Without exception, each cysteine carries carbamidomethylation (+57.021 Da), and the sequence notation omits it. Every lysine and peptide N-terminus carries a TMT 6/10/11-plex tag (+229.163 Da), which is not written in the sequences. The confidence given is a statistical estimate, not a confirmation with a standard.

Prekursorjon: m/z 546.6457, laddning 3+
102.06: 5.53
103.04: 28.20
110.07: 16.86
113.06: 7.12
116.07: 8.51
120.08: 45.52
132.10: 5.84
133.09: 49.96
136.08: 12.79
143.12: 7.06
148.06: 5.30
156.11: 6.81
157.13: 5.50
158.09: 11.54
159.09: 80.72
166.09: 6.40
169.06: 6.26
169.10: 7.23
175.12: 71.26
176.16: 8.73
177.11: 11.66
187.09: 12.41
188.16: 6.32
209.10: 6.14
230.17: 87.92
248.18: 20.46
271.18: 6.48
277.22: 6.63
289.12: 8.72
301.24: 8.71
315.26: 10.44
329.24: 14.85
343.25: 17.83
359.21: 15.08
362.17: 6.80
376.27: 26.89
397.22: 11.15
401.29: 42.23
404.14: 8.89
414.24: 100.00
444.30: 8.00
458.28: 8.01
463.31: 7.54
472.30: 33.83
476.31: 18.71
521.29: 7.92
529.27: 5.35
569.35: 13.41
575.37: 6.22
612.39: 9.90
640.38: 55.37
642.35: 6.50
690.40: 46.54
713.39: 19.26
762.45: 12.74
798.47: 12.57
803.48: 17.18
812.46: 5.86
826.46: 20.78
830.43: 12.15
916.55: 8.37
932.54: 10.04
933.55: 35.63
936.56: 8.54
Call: EIPAWVALDPAAR
Match probability: 99%
Chemical formula: C73[13C]4H121N18[15N]O20; Theoretical neutral mass: 1636.9140 Da; Precursor error: +0.8 ppm; Bonds covered: 10 of 12; Organism: Equus caballus
Fragment ions: Imm-E (102.06), y1-NH3 (158.09), Imm-W (159.09), y1 (175.12), whole tag (230.17), b1 (359.21), y4-NH3 (397.22), y4 (414.24), a2 (444.30), b2 (472.30), y5 (529.27), b3 (569.35), a4 (612.39), b4 (640.38), y6 (642.35), y7 (713.39), a5 (798.47), y8 (812.46), b5 (826.46)

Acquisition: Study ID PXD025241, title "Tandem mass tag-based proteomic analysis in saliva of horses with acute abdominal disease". Source species: Equus caballus. Sample details: material: saliva; mixed conditions: acute abdominal disease and healthy horses with pooled internal standard. Digested with trypsin. The mass spectrometer was Q Exactive Plus.